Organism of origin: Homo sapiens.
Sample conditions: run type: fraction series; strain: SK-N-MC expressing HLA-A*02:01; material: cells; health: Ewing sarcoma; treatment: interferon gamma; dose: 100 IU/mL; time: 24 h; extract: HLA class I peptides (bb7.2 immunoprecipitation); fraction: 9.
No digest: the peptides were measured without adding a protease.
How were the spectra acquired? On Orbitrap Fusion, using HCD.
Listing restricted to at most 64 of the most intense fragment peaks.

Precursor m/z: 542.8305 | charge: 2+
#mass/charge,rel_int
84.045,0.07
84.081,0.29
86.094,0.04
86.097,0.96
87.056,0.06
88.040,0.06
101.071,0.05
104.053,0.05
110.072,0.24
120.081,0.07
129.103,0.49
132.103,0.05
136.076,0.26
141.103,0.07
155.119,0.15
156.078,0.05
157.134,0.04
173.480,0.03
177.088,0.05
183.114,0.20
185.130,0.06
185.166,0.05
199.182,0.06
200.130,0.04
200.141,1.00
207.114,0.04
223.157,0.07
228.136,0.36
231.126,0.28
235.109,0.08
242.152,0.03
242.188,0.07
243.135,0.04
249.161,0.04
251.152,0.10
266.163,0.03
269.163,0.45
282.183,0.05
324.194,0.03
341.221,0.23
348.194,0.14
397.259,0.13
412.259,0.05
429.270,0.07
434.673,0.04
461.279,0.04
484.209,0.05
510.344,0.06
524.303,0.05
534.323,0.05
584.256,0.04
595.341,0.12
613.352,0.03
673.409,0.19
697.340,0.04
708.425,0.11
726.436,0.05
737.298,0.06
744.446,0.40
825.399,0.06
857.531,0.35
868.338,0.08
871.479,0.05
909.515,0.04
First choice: NLLAYLKHL - 0.60 / NLLAYIKHL - 0.40
Peak assignments under the best match: a2 (200.141); imm L/I (86.097); y2 (269.163); y6 (744.446); b2 (228.136); y7 (857.531); imm K-NH3 (84.081); imm Y (136.076); imm H (110.072); b3 (341.221); y5 (673.409); int(LAY) (348.194); y3 (397.259); y2-H2O (251.152); int(AY) (235.109); int(LK) (242.188); y7++ (429.270); int(LA) (185.130); a1 (87.056); y4 (510.344); precursor-NH3++ (534.323); b4 (412.259); y1 (132.103); int(LA-CO) (157.134); int(LLAY) (461.279); int(AY-CO) (207.114); b3-NH3 (324.194); int(KH) (266.163)